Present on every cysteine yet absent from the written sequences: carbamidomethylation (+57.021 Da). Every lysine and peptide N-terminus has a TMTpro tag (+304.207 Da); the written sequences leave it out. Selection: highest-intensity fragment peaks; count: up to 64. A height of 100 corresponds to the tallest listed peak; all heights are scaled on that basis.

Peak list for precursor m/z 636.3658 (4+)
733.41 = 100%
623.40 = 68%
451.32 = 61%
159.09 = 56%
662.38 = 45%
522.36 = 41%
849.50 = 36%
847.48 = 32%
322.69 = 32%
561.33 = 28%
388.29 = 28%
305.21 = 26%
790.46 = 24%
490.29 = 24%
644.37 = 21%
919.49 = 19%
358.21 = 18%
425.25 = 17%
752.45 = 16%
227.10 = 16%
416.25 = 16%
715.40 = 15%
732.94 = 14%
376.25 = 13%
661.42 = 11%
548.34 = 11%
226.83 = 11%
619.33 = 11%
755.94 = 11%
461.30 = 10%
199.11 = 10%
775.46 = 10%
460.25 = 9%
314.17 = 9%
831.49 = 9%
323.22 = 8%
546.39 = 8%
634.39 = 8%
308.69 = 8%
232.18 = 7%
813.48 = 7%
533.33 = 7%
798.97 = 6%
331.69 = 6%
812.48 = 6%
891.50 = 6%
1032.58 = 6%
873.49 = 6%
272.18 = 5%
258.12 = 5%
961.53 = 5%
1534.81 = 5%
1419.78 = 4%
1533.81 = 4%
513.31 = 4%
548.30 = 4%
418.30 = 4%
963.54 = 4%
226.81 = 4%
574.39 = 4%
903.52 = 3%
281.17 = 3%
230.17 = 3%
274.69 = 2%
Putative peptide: ANATAWLKDNPETAK
Match probability: 99%
Formula: C95[13C]21H187N23[15N]6O33 | Monoisotopic mass: 2541.4373 Da | Matched intensity: 78% | Bonds covered: 14 of 14 | Order not fixed by the main ion series: none
Ion assignments: imm W 159.09, int PE-CO 199.11, int PE 227.10, int AW 258.12, tag ion 305.21, b1 376.25, y5-H2O++ 416.25, y5++ 425.25, y1 451.32, b2 490.29, y2 522.36, a3 533.33, int LK 546.39, int KD 548.34, b3 561.33, y3 623.40, a4 634.39, b4-H2O 644.37, int LKD 661.42, b4 662.38, b5-H2O 715.40, b8++ 732.94, b5 733.41, y4 752.45, y8++ 755.94, int LKDN 775.46, b9++ 790.46, y9++ 812.48, y5-H2O 831.49, b10++ 847.48, y5 849.50, a6 891.50, b6 919.49, y6 963.54, b7 1032.58

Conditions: The digestion used trypsin. The experiment used Orbitrap Fusion Lumos as its mass spectrometer.